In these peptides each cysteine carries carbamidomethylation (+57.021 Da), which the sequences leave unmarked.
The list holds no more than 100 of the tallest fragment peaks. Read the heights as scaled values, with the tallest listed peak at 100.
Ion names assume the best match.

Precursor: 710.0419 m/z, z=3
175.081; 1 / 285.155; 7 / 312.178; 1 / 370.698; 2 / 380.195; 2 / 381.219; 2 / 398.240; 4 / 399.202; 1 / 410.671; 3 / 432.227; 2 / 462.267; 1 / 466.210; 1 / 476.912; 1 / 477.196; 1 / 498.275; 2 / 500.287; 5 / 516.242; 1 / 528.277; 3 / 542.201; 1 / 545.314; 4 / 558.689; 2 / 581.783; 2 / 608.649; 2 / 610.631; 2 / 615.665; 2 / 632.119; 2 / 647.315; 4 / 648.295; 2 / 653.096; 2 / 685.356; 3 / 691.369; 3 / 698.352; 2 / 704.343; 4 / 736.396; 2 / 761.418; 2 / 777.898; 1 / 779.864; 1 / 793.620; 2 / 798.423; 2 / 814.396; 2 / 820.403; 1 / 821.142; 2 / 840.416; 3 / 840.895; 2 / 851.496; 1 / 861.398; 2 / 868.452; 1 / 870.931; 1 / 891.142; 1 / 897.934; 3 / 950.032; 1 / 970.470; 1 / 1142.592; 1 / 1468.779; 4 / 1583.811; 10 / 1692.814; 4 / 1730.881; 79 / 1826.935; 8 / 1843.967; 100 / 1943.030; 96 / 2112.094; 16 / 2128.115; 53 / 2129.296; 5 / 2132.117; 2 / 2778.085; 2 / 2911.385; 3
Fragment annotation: y14 = 1843.967, y15 = 1943.030, y13 = 1730.881, p = 2128.115, y12 = 1583.811, y14-NH3 = 1826.935, b3 = 285.155, y11 = 1468.779, b5 = 545.314, b4 = 398.240, b5-NH3 = 528.277, int(EHL) = 380.195
Potential peptides:
  GQVLFDKVCEHLNLLEK[hydroxyisobutyryl], 25%
  GQVLFDK[hydroxyisobutyryl]VCEHLNLLEK, 15%
The site of the modification is ambiguous.
Neutral mass: 2127.104 Da

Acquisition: The sample comes from Mus musculus. Sample conditions: material: kidney. Proteins were cut into peptides with trypsin. The experiment used timsTOF Pro as its mass spectrometer. Charge deconvolution was applied to those fragments whose charge was readable.